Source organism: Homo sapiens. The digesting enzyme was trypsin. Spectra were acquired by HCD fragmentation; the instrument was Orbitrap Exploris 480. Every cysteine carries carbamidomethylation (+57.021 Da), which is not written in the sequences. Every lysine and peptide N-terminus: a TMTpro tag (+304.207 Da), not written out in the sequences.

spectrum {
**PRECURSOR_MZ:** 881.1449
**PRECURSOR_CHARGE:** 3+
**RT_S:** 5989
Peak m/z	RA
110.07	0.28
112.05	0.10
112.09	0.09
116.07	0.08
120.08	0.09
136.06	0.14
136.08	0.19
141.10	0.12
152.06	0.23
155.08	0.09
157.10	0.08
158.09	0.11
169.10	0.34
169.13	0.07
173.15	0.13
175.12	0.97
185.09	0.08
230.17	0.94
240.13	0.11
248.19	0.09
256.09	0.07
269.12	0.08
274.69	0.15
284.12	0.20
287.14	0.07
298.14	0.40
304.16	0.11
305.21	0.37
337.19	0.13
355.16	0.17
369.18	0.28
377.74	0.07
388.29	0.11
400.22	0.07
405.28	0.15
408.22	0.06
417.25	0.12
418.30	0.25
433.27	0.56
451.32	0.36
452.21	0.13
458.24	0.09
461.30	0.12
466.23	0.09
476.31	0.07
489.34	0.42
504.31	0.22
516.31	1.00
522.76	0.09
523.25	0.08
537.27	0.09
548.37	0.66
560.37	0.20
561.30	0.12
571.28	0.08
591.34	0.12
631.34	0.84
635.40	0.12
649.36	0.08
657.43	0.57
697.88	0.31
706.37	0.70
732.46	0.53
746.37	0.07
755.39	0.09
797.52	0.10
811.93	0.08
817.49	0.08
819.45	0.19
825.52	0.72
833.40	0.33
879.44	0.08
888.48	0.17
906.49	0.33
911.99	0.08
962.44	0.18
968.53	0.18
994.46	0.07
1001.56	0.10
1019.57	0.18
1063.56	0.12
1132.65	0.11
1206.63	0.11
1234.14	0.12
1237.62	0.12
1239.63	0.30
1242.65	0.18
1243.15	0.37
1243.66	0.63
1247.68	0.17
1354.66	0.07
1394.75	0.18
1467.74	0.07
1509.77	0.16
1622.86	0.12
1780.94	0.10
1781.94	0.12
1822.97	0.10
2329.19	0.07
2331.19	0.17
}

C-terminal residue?
Arginine, R.

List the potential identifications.
QASDLSLIDKESDDVLER
Est. probability: 0.99
Could also be: none in contention

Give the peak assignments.
imm R-NH3 at 112.09; y1-NH3 at 158.09; y1 at 175.12; y2-NH3 at 287.14; y2 at 304.16; intact tag at 305.21; y3-NH3 at 400.22; a1 at 405.28; y3 at 417.25; b1 at 433.27; a2 at 476.31; b2 at 504.31; y4 at 516.31; b3 at 591.34; y5 at 631.34; y9²⁺ at 697.88; b4 at 706.37; y6 at 746.37; y10²⁺ at 755.39; y11²⁺ at 811.93; b5 at 819.45; y7 at 833.40; b6-H2O at 888.48; b6 at 906.49; y13²⁺ at 911.99; y8 at 962.44; y14²⁺ at 968.53; b7-H2O at 1001.56; b7 at 1019.57; b14²⁺ at 1063.56; b8 at 1132.65; b9 at 1247.68; y9 at 1394.75; y10 at 1509.77; y11 at 1622.86; y13 at 1822.97

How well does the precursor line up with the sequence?
The theoretical m/z is 881.1441, which gives an error of +1.0 ppm.

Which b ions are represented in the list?
b1, b2, b3, b4, b5, b6, b7, b8, b9 and b14.

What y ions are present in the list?
y1, y2, y3, y4, y5, y6, y7, y8, y9, y10, y11, y13 and y14.